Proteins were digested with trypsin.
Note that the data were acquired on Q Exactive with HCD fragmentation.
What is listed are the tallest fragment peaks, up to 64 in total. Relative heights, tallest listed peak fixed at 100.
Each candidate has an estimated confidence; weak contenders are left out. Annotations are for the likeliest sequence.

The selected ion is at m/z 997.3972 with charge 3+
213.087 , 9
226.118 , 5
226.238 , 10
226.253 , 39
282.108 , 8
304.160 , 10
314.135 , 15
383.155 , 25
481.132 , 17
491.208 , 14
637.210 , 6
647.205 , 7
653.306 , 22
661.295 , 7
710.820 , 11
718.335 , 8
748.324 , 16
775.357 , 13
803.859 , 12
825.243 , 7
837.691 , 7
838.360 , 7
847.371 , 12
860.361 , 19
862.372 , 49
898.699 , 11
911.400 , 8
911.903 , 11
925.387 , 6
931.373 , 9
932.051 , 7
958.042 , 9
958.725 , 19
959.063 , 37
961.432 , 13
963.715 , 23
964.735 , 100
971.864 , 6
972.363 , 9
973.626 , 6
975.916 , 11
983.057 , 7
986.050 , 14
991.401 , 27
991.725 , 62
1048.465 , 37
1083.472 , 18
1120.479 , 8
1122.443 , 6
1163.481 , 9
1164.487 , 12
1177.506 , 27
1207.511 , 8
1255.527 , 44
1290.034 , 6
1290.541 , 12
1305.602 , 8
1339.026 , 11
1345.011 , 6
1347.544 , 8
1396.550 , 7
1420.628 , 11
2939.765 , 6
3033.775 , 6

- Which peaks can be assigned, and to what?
  y2 +ER	304.160
y5 +NNE	661.295
y6 +S	748.324
y7 +N	862.372
y8 +V	961.432
y9 +S	1048.465
y10 +E	1177.506
y11 +K	1305.602
y11++	653.306
y12 +D	1420.628
y12++	710.820
y13++ +W	803.859
y14++ +S	847.371
y15++ +Q	911.400
y16++ +E	975.916
y18++ +SQ	1083.472
y19++ +C(cam)	1163.481
y21++ +PS	1255.527
y22++ +S(ph)	1339.026
y23++ +D	1396.550
y24+++ +P	963.715
b3 +TPD	314.135
b4 +S(ph)	481.132
b7 +PSC(cam)	825.243
b16++	971.864
y14-H2O++	838.360
y22-H3PO4++	1290.034
y23-H3PO4++	1347.544
b4-H3PO4	383.155
b6-H2O	647.205
precursor-H3PO4+++	964.735
precursor-H2O+++	991.401
precursor-NH3+++	991.725
int(PD)	213.087
y15++ isotope	911.903
b16++ isotope	972.363
y22-H3PO4++ isotope	1290.541

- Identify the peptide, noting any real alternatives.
  TPDS(ph)PSC(cam)SQEQSWDKESVNSNNEER
Chance of being right: 0.99